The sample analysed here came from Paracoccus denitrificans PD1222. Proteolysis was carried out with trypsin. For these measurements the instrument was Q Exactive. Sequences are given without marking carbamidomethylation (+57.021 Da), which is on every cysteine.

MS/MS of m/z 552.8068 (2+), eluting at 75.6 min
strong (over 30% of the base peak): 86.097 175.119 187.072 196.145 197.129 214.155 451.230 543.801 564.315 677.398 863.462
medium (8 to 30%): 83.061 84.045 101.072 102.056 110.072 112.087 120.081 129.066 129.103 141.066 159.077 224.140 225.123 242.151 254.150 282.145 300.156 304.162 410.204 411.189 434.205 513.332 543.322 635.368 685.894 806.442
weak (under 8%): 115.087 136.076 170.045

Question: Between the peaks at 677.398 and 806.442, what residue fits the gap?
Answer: Taking the difference yields 129.044, in agreement with glutamate (E), residue mass 129.043.

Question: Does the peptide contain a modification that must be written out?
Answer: No, none to report.

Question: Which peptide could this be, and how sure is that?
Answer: QLGEILFER
ID confidence: firm, 99%
Alternative assignments: n/a

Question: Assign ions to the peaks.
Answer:
mz,ion
84.045,immonium E-H2O
86.097,immonium L/I
101.072,a1
102.056,immonium E
112.087,immonium R-NH3
120.081,immonium F
159.077,int GE-CO
175.119,y1
187.072,int GE
214.155,a2
224.140,b2-H2O
225.123,b2-NH3
242.151,b2
282.145,b3-NH3
300.156,int LGE
304.162,y2
410.204,b4-H2O
411.189,b4-NH3
434.205,y3-NH3
451.230,y3
543.801,p-H2O++
564.315,y4
677.398,y5
806.442,y6
863.462,y7

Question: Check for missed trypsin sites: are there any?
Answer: No missed sites.

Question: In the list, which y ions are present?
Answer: y1, y2, y3, y4, y5, y6 and y7.

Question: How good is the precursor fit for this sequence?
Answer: With a calculated m/z of 552.8060, the error comes to +1.4 ppm.

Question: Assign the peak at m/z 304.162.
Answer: Peak m/z 304.162 -> y2: the last 2 residues (ER), charge 1+.